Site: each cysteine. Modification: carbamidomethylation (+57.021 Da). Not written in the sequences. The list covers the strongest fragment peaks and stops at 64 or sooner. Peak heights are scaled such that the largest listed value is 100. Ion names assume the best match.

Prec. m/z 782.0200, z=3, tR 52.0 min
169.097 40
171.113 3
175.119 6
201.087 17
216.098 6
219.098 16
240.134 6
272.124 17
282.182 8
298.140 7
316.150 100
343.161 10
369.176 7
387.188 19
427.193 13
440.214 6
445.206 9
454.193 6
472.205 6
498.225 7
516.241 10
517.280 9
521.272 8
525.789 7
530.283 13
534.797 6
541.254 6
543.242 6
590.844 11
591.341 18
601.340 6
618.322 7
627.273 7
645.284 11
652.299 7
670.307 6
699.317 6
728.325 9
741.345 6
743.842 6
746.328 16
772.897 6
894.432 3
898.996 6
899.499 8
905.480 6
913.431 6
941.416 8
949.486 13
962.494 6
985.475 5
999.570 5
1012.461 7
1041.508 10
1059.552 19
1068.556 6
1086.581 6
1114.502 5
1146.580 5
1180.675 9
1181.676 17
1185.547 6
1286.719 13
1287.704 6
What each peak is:
219.098 y2
316.150 y3
387.188 y4
445.206 b5
516.241 b6
645.284 b7
746.328 b8
1114.502 b12
1185.547 b13
201.087 y2-H2O
298.140 y3-H2O
369.176 y4-H2O
427.193 b5-H2O
627.273 b7-H2O
728.325 b8-H2O
240.134 int. PAA
272.124 int. AAE
343.161 int. AAEA
440.214 int. PAAEA
Peptide matches:
1. ASQSAAETPAAEATEAAEAAEAPAE	fairly confident
PTMs: none; Chemical formula: C95H150N26O43; Calculated monoisotopic mass: 2343.0350 Da; Cleavages seen: 9 of 24; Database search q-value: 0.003; Observed mass: 2343.038 Da

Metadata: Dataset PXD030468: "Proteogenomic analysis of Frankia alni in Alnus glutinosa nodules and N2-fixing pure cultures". This one is from Frankia alni. Sample conditions: strain: ACN14a. Enzymatic digestion was performed using trypsin. Data acquired on Q Exactive HF.